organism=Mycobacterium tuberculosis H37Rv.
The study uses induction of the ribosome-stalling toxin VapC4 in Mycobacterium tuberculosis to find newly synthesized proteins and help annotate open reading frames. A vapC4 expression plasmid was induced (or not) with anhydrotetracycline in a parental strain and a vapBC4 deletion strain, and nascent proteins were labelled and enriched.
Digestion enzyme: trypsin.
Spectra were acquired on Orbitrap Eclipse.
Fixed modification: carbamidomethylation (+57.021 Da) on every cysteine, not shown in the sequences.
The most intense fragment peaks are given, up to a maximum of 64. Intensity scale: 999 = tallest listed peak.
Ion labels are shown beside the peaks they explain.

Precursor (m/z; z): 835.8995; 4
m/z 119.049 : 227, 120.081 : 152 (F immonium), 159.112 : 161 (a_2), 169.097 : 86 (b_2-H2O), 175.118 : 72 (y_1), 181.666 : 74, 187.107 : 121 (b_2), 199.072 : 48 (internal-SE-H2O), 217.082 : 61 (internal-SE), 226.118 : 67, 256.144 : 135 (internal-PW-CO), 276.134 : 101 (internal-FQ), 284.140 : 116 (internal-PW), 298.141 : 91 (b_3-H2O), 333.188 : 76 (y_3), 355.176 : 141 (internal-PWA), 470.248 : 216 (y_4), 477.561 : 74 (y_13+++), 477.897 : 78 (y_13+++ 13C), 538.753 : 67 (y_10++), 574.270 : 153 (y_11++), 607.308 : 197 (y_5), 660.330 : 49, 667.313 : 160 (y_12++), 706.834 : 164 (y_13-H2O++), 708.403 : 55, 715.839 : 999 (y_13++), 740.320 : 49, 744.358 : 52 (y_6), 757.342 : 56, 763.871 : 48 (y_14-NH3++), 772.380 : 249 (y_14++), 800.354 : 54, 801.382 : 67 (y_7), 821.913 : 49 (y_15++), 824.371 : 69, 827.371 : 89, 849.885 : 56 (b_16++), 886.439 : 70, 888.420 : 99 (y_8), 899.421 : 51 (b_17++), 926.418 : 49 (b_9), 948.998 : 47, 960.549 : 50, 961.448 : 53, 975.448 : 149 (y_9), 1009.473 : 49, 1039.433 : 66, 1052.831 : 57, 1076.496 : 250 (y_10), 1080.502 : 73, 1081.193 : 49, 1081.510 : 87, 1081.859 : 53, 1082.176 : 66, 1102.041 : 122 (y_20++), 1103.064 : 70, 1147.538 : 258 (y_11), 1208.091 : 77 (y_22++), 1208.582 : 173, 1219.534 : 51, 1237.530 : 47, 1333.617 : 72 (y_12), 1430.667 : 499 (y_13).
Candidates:
#1 VSESDTVAHPDPSTFQVLPWATSSGHHHSAR - 99%
PTMs: none
Molecular formula: C145H214N44O48
Error: +1.0 ppm
Share of listed intensity explained: 75%
Bonds covered: 17 of 30
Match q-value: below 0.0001
Protein's organism: Mycobacterium tuberculosis